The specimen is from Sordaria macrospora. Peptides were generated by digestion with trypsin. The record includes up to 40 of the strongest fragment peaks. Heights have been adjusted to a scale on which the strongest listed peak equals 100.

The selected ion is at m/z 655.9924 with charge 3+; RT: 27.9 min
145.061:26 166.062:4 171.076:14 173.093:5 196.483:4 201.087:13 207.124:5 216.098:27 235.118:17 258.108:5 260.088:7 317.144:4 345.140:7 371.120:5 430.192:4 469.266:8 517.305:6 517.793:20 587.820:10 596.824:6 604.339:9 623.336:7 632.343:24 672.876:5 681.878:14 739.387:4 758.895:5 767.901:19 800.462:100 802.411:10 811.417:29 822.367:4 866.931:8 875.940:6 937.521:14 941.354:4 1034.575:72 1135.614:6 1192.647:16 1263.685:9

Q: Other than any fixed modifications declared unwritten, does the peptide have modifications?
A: The answer is no.

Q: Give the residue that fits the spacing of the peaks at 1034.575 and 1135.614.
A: Taking the difference yields 101.039, in agreement with threonine (T), residue mass 101.048.

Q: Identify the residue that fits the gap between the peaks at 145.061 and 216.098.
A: Delta = 71.037; match: alanine (A) (residue mass 71.037).

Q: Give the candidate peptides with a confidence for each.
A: SGAESGDVAGTPHPVSTLGAR, very high, 99%

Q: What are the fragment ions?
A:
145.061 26 b2
166.062 4 none
171.076 14 none
173.093 5 internal AE-CO
196.483 4 none
201.087 13 internal AE
207.124 5 internal PH-CO
216.098 27 b3
235.118 17 internal PH
258.108 5 internal GAE
260.088 7 internal SGD
317.144 4 a4
345.140 7 b4
371.120 5 none
430.192 4 none
469.266 8 y9^2
517.305 6 y5
517.793 20 y10^2
587.820 10 y12-H2O^2
596.824 6 y12^2
604.339 9 y6
623.336 7 y13-H2O^2
632.343 24 y13^2
672.876 5 y14-H2O^2
681.878 14 y14^2
739.387 4 y15^2
758.895 5 y16-H2O^2
767.901 19 y16^2
800.462 100 y8
802.411 10 y17-H2O^2
811.417 29 y17^2
822.367 4 none
866.931 8 y18-H2O^2
875.940 6 y18^2
937.521 14 y9
941.354 4 none
1034.575 72 y10
1135.614 6 y11
1192.647 16 y12
1263.685 9 y13

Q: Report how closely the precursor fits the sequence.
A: By calculation the m/z is 655.9923, which means an error of +0.1 ppm.